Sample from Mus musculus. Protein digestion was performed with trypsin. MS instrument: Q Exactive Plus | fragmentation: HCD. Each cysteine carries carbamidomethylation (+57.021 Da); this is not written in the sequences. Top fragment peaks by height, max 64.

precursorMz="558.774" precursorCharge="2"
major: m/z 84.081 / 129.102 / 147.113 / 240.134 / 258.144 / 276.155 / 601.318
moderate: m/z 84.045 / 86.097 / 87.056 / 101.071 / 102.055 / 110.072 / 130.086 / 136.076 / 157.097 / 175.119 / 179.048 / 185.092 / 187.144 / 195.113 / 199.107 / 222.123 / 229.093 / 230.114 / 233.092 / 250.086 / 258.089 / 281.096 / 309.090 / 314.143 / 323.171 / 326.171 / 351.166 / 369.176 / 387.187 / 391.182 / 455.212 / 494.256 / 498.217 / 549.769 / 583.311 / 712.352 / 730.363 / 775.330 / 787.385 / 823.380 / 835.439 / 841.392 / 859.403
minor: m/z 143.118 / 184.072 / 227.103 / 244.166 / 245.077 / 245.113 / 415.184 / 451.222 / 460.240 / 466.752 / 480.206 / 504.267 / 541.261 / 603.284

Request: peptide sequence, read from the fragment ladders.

Precursor: m/z 558.774; charge: 2+; neutral mass: 1115.533 Da.

y ions in order from the C-terminus, measured from water plus a proton (19.018):
y1 147.113: +128.095 = K
y2 276.155: +129.042 = E
y3 391.182: +115.027 = perhaps D
y4 504.267: +113.085 = L/I
y5 601.318: +97.051 = P
y6 730.363: +129.045 = E
y7 859.403: +129.040 = E
Delta mass, final y ion to intact peptide (MH+): 257.14 = a gap, perhaps E + K, or R + T

The b series is read from the N-terminus and starts from a proton (1.007):
b2 258.144: +257.137 = a gap, perhaps E + K, or R + T
b3 387.187: +129.043 = E
b 841.392: +454.205 = a gap, not read here
MH+ minus water minus the last b ion: 257.14 = a gap, perhaps E + K, or R + T

Partial sequence: [257.137]EEPL[115.027]EK. Read L as L or I.

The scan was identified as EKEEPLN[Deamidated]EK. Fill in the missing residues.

257.137 = EK (calculated 257.138)
115.027 = N[Deamidated] (calculated 115.027)
Peptide mass: 1115.535 Da (calculated).

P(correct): 99%
Fragment annotation: Imm-E-H2O = 84.045; Imm-K-NH3 = 84.081; Imm-L/I = 86.097; a1 = 102.055; y1-H2O = 129.102; y1-NH3 = 130.086; y1 = 147.113; EP-CO internal = 199.107; EP internal = 227.103; b2-H2O = 240.134; N[Deamidated]E internal = 245.077; b2 = 258.144; y2 = 276.155; PLN[Deamidated] internal = 326.171; b3-H2O = 369.176; b3 = 387.187; y3 = 391.182; EPLN[Deamidated] internal = 455.212; y8++ = 494.256; b4-H2O = 498.217; y4 = 504.267; precursor-H2O++ = 549.769; y5-H2O = 583.311; y5 = 601.318; y6-H2O = 712.352; y6 = 730.363; b7-H2O = 823.380; b7 = 841.392; y7 = 859.403